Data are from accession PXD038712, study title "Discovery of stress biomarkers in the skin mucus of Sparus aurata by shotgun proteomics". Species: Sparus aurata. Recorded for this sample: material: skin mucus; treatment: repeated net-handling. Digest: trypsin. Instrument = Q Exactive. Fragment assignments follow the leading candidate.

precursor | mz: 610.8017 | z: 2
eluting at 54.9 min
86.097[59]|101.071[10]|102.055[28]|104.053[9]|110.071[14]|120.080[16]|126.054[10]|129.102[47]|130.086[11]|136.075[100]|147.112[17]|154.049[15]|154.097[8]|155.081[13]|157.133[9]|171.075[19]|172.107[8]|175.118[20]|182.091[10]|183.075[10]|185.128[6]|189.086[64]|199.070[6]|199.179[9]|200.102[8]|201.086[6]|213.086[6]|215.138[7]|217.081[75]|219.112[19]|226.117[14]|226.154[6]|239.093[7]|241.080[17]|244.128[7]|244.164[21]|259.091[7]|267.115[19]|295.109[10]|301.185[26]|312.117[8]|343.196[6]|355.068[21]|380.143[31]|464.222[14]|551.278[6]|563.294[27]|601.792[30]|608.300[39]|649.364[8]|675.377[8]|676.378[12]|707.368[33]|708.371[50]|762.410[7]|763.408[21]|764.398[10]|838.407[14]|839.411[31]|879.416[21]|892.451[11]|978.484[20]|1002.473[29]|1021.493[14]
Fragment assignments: 86.097 -> imm. L/I, 101.071 -> a1, 102.055 -> imm. E, 104.053 -> imm. M, 172.107 -> a2, 175.118 -> y1, 182.091 -> b2-H2O, 183.075 -> b2-NH3, 200.102 -> b2, 312.117 -> b3-NH3, 464.222 -> y4, 563.294 -> y5, 601.792 -> parent-H2O++, 676.378 -> y6, 763.408 -> y7, 892.451 -> y8, 1021.493 -> y9
Call: QAEESIVASMR
Posterior probability: 0.99
Monoisotopic mass: 1219.5867 Da | Error: +1.8 ppm | Bonds covered: 7 of 10 | Measured neutral mass: 1219.589 Da
Probable second peptide in the scan: SEYMVGSYGPK, 2+, precursor 609.28. Ions: 147.112 -> y1, 217.081 -> b2, 244.164 -> y2, 301.185 -> y3, 380.143 -> b3, 551.278 -> y5, 608.300 -> y6, 707.368 -> y7, 838.407 -> y8